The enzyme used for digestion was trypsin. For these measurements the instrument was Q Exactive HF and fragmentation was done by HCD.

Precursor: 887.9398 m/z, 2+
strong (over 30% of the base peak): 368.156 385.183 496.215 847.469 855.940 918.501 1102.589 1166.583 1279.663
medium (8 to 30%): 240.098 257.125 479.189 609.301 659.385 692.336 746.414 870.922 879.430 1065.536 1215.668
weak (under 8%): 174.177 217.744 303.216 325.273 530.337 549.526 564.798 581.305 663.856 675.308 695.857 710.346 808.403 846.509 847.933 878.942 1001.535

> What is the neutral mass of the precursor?
Neutral mass = 2 × (m/z − 1.00728) = 1773.865 Da.

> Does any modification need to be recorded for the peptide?
Yes. To report: cyclisation to pyroglutamate on the N-terminus and oxidation on M7.

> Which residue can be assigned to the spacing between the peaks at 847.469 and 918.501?
Peak-to-peak difference 71.032; matches alanine (A), residue mass 71.037.

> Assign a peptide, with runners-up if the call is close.
(-17.03)-QQQQITM(+15.99)ATSENLRK, 99%

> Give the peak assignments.
precursor-CH4SO²⁺ (855.940) | y10 (1166.583) | b4 (496.215) | y10-CH4SO (1102.589) | b3 (368.156) | y8 (918.501) | QQQ internal (385.183) | y7 (847.469) | y11 (1279.663) | QQ internal (257.125) | b5 (609.301) | y9 (1065.536) | precursor-NH3²⁺ (879.430) | b2 (240.098) | y11-CH4SO (1215.668) | y6 (746.414) | y5 (659.385) | b6-H2O (692.336) | b4-NH3 (479.189) | y12-NH3²⁺ (695.857) | y9-CH4SO (1001.535) | b6 (710.346) | y4 (530.337) | precursor-H2O²⁺ (878.942) | y2 (303.216) | a5 (581.305)

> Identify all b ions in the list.
b2, b3, b4, b5 and b6.